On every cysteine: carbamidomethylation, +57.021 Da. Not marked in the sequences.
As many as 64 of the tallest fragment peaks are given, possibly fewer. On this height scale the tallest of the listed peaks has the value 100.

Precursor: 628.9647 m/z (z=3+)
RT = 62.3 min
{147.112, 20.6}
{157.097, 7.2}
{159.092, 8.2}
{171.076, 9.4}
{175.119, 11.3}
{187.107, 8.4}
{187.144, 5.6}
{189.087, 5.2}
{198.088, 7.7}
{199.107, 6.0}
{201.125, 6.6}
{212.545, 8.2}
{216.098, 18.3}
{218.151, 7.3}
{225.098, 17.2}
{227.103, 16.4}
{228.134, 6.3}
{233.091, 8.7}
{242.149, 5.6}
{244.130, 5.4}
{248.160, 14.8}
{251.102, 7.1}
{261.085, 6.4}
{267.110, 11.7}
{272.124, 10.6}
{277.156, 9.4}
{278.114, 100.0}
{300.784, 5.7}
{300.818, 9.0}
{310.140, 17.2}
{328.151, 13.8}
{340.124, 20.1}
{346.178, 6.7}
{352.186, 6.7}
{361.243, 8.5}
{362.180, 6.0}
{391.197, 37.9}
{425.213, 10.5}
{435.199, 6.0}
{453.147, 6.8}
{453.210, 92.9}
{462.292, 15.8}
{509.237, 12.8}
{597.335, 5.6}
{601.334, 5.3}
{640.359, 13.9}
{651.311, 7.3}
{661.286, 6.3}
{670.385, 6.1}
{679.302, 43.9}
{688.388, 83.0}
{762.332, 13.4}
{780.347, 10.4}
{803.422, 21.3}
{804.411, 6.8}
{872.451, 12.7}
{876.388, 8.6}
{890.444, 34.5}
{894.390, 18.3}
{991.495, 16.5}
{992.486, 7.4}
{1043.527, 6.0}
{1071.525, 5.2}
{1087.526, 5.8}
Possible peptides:
* HSDLPETNTSDPETLTK	99%
Mass error: -1.4 ppm
Cleavages seen: 13 of 16
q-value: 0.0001
Measured neutral mass: 1883.872 Da
Residues the ladder does not order: H1-S2, P5-E6, P12-E13
Fragment assignments:
{147.112, 20.6} = y(1)
{157.097, 7.2} = unassigned
{159.092, 8.2} = unassigned
{171.076, 9.4} = int. TS-H2O
{175.119, 11.3} = unassigned
{187.107, 8.4} = unassigned
{187.144, 5.6} = unassigned
{189.087, 5.2} = int. TS
{198.088, 7.7} = int. TN-H2O
{199.107, 6.0} = int. PE-CO
{201.125, 6.6} = unassigned
{212.545, 8.2} = unassigned
{216.098, 18.3} = int. TN
{218.151, 7.3} = unassigned
{225.098, 17.2} = b(2)
{227.103, 16.4} = int. PE
{228.134, 6.3} = unassigned
{233.091, 8.7} = unassigned
{242.149, 5.6} = unassigned
{244.130, 5.4} = unassigned
{248.160, 14.8} = y(2)
{251.102, 7.1} = unassigned
{261.085, 6.4} = unassigned
{267.110, 11.7} = unassigned
{272.124, 10.6} = unassigned
{277.156, 9.4} = unassigned
{278.114, 100.0} = unassigned
{300.784, 5.7} = unassigned
{300.818, 9.0} = unassigned
{310.140, 17.2} = int. PET-H2O
{328.151, 13.8} = int. PET
{340.124, 20.1} = b(3)
{346.178, 6.7} = unassigned
{352.186, 6.7} = unassigned
{361.243, 8.5} = y(3)
{362.180, 6.0} = unassigned
{391.197, 37.9} = unassigned
{425.213, 10.5} = a(4)
{435.199, 6.0} = b(4)-H2O
{453.147, 6.8} = unassigned
{453.210, 92.9} = b(4)
{462.292, 15.8} = y(4)
{509.237, 12.8} = unassigned
{597.335, 5.6} = unassigned
{601.334, 5.3} = unassigned
{640.359, 13.9} = unassigned
{651.311, 7.3} = a(6)
{661.286, 6.3} = b(6)-H2O
{670.385, 6.1} = y(6)-H2O
{679.302, 43.9} = b(6)
{688.388, 83.0} = y(6)
{762.332, 13.4} = b(7)-H2O
{780.347, 10.4} = b(7)
{803.422, 21.3} = y(7)
{804.411, 6.8} = unassigned
{872.451, 12.7} = unassigned
{876.388, 8.6} = b(8)-H2O
{890.444, 34.5} = y(8)
{894.390, 18.3} = b(8)
{991.495, 16.5} = y(9)
{992.486, 7.4} = unassigned
{1043.527, 6.0} = unassigned
{1071.525, 5.2} = unassigned
{1087.526, 5.8} = y(10)-H2O

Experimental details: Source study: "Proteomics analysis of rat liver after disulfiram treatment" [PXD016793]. The specimen is from Rattus norvegicus. Sample conditions: strain: Sprague-Dawley; material: liver; treatment: none (standard diet alone); dose: 0 mg/kg body weight; medium: standard diet; time: 12 weeks. Proteins were proteolysed with trypsin. For these measurements the instrument was Q Exactive and fragmentation was done by HCD.